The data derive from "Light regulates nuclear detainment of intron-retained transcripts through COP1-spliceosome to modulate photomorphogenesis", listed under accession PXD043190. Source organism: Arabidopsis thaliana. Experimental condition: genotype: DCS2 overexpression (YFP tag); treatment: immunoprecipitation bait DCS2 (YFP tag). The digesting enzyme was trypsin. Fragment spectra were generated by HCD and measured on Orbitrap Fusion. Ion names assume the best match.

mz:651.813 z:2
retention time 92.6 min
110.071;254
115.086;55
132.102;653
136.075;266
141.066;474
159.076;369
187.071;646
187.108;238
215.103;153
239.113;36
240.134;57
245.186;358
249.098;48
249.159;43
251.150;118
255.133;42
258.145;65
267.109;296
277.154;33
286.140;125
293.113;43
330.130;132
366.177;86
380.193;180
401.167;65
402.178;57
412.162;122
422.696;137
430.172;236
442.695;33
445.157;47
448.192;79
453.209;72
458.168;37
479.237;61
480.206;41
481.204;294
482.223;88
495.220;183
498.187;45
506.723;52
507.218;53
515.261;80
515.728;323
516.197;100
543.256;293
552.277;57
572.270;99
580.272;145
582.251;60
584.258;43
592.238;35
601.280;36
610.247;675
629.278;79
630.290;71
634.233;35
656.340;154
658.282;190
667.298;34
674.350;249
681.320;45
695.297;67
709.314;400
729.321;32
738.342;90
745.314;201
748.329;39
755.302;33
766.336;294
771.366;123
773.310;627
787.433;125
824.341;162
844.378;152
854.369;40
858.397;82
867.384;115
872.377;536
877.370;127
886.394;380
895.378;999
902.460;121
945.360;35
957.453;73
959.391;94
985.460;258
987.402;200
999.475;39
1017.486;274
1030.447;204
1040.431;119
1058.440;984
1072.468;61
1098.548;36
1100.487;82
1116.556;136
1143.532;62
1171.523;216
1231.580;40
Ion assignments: 132.102 -> y_1, 245.186 -> y_2, 674.350 -> y_5, 787.433 -> y_6, 902.460 -> y_7, 1017.486 -> y_8, 1116.556 -> y_9, 1231.580 -> y_10, 187.071 -> b_2, 286.140 -> b_3, 401.167 -> b_4, 516.197 -> b_5, 629.278 -> b_6, 766.336 -> b_7, 895.378 -> b_8, 448.192 -> b_8^2+, 1058.440 -> b_9, 1171.523 -> b_10, 656.340 -> y_5-H2O, 999.475 -> y_8-H2O, 1098.548 -> y_9-H2O, 498.187 -> b_5-H2O, 748.329 -> b_7-H2O, 877.370 -> b_8-H2O, 1040.431 -> b_9-H2O, 159.076 -> a_2, 258.145 -> a_3, 601.280 -> a_6, 738.342 -> a_7, 867.384 -> a_8, 1030.447 -> a_9, 1143.532 -> a_10, 187.108 -> int. DV-CO, 215.103 -> int. DV, 239.113 -> int. HE-CO, 249.098 -> int. HE-H2O, 249.159 -> int. YL-CO, 251.150 -> int. IH, 267.109 -> int. HE, 277.154 -> int. YL, 293.113 -> int. EY, 330.130 -> int. DVD, 366.177 -> int. DIH, 380.193 -> int. IHE, 412.162 -> int. HEY-H2O, 430.172 -> int. HEY, 445.157 -> int. DVDD, 481.204 -> int. DDIH, 495.220 -> int. DIHE, 543.256 -> int. IHEY, 110.071 -> H immonium, 136.075 -> Y immonium
Plausible peptides:
- ADVDDIHEYLL	secure, 99%
Mods: none | Formula: C58H87N13O21 | Calculated monoisotopic mass: 1301.6139 Da | Matched intensity: 60% | Cleavages seen: 10 of 10 | Precursor neutral mass: 1301.611 Da | Specificity: one end was not made by the enzyme